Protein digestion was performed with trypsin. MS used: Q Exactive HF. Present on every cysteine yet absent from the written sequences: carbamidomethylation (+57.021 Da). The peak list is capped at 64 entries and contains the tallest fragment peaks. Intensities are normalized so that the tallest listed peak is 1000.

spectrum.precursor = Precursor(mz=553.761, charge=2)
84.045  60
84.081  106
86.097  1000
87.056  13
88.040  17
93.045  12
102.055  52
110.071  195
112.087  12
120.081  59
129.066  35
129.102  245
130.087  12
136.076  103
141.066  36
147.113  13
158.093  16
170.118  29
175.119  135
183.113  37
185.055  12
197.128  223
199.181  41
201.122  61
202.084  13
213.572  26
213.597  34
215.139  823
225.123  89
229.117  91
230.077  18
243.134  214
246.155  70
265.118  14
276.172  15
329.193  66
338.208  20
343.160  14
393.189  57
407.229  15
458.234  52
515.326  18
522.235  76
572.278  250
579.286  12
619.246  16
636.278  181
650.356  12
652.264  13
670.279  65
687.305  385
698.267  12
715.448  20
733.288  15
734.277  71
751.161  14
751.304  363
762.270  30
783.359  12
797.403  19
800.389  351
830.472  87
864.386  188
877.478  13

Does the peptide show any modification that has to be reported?
Yes, the peptide is modified: oxidation on M7.

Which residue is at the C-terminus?
It is arginine (R).

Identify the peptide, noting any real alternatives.
ELLDNEM(ox)AR (confident)

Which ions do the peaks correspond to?
- 84.045: E-18 immonium
- 86.097: L/I immonium
- 87.056: N immonium
- 88.040: D immonium
- 102.055: a1
- 112.087: R-17 immonium
- 158.093: y1-17
- 175.119: y1
- 201.122: LD-28 internal
- 202.084: DN-28 internal
- 215.139: a2
- 225.123: b2-18
- 229.117: LD internal
- 230.077: DN internal
- 243.134: b2
- 246.155: y2
- 329.193: y3-64
- 338.208: b3-18
- 343.160: LDN internal
- 393.189: y3
- 458.234: y4-64
- 522.235: y4
- 572.278: y5-64
- 619.246: y5-17
- 636.278: y5
- 687.305: y6-64
- 733.288: y6-18
- 734.277: y6-17
- 751.304: y6
- 800.389: y7-64
- 864.386: y7

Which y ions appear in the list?
y1, y2, y3, y4, y5, y6 and y7.

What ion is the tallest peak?
The peak at m/z 86.097 is L/I immonium: the immonium ion of leucine or isoleucine.

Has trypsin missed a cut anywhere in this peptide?
No missed sites.

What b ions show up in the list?
b2.